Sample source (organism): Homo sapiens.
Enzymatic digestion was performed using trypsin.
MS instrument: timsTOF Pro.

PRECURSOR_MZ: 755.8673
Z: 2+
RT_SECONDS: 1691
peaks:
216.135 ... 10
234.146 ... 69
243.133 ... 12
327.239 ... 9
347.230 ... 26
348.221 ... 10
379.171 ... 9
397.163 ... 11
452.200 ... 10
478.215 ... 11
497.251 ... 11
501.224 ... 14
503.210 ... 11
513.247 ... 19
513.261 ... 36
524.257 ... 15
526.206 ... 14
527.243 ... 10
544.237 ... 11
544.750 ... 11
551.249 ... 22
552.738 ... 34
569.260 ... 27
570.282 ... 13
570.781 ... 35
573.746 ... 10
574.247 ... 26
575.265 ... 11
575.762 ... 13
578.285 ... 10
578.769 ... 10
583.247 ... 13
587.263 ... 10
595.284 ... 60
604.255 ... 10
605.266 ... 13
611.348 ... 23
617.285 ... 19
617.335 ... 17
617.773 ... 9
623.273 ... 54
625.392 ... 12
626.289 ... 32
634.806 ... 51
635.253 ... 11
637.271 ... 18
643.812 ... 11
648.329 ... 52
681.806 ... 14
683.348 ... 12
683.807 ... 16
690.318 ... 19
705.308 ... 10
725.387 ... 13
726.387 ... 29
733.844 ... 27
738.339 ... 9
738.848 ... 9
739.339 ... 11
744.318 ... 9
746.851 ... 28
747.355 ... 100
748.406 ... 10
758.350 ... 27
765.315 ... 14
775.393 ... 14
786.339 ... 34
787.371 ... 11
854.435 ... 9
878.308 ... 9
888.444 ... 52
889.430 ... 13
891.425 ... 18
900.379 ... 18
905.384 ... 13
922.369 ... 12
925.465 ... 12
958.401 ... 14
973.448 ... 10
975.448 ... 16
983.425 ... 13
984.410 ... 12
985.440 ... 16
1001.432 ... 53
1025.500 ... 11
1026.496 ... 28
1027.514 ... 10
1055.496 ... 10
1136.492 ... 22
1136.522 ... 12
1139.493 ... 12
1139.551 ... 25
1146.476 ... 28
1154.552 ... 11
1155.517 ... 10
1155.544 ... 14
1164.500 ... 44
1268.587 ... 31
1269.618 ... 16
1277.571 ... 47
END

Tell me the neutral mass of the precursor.
1509.720 Da; that is (m/z − 1.00728) times 2.

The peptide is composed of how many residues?
Number of residues: 12.

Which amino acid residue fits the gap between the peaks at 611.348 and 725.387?
gap=114.039; residue=asparagine (N); residue mass=114.043

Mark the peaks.
| m/z | ion |
|---|---|
| 234.146 | y2 |
| 347.230 | y3 |
| 611.348 | y5 |
| 725.387 | y6 |
| 888.444 | y7 |
| 1025.500 | y8 |
| 513.261 | y8++ |
| 1139.551 | y9 |
| 570.282 | y9++ |
| 1268.587 | y10 |
| 634.806 | y10++ |
| 243.133 | b2 |
| 623.273 | b5 |
| 786.339 | b6 |
| 900.379 | b7 |
| 1001.432 | b8 |
| 501.224 | b8++ |
| 1164.500 | b9 |
| 1277.571 | b10 |
| 216.135 | y2-H2O |
| 626.289 | y10-NH3++ |
| 690.318 | y11-H2O++ |
| 605.266 | b5-H2O |
| 983.425 | b8-H2O |
| 984.410 | b8-NH3 |
| 1146.476 | b9-H2O |
| 573.746 | b9-H2O++ |
| 574.247 | b9-NH3++ |
| 595.284 | a5 |
| 758.350 | a6 |
| 746.851 | precursor-H2O++ |
| 747.355 | precursor-NH3++ |

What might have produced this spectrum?
LEENHYNTYISK (confidence 0.99)

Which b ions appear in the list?
b2, b5, b6, b7, b8, b9 and b10.

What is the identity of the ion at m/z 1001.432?
m/z 1001.432 is due to b8, that is, the first 8 residues (LEENHYNT), charge 1+.